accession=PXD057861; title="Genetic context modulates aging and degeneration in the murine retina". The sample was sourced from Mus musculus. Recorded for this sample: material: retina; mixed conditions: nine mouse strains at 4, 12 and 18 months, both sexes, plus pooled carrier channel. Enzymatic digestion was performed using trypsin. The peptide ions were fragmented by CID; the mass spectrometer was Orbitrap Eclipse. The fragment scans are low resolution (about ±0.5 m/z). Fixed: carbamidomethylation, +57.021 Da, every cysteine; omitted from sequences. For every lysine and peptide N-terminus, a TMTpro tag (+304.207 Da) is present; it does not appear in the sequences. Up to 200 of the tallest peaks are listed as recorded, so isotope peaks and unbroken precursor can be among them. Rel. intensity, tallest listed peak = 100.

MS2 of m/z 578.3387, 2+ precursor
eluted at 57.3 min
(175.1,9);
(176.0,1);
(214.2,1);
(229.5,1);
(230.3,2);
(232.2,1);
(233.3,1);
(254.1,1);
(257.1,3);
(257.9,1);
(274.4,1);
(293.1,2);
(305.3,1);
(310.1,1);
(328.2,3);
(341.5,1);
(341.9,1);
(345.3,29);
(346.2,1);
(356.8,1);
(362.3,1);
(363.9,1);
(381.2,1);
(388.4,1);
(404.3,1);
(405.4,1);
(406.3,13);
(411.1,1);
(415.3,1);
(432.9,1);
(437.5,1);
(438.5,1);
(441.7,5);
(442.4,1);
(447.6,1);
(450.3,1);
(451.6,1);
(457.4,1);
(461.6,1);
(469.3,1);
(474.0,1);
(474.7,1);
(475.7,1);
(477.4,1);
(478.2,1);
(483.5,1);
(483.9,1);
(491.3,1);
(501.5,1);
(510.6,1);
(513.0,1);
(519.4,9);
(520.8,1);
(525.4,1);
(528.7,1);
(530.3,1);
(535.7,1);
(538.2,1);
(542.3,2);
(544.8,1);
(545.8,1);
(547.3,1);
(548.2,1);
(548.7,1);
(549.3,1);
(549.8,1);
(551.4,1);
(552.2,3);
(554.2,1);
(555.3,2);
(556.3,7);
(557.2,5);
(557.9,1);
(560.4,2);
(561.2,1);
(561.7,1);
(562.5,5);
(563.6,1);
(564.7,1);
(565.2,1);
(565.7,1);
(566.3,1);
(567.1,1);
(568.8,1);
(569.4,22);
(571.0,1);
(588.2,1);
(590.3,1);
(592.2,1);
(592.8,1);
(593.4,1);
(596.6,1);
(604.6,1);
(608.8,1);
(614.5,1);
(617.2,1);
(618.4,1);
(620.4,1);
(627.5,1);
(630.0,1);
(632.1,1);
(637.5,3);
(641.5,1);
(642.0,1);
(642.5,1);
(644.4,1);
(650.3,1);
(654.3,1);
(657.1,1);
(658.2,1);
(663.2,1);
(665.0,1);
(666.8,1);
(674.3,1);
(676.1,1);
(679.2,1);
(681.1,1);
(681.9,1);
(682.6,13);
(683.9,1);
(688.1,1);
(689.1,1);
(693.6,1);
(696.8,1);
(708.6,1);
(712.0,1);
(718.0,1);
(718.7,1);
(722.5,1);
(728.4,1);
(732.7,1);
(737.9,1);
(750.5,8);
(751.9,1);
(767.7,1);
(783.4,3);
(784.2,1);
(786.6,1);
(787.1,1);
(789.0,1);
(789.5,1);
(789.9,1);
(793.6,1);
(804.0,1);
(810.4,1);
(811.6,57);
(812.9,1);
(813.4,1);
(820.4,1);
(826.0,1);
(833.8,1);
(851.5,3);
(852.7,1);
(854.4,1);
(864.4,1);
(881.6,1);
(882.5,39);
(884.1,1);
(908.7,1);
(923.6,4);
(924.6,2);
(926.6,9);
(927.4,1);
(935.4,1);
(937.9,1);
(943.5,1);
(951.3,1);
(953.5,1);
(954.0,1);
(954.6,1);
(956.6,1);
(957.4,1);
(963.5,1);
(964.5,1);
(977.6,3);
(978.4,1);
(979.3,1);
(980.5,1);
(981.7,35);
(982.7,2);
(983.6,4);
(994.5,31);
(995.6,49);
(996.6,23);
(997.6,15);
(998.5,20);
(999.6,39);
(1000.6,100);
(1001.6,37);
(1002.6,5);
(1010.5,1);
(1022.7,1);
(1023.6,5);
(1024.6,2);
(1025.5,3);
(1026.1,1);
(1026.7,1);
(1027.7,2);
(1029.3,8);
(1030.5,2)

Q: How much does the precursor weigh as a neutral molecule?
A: Subtract 1.00728 from the m/z and multiply the result by 2: 1154.663 Da.

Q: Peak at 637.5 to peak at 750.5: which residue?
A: A residue mass of 113.1, that of leucine or isoleucine (L/I), matches the observed gap of 113.0.

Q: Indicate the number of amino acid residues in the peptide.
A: 7 amino acid residues.

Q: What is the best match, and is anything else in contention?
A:
1. TLYEAVR (very strong)

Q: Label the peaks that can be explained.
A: 175.1: y1+, 328.2: y3-NH3+, 345.3: y3+, 406.3: b1+, 519.4: b2+, 569.4: prec-H2O++, 637.5: y5+, 682.6: b3+, 750.5: y6+, 811.6: b4+, 882.5: b5+, 981.7: b6+, 982.7: b6+ M+1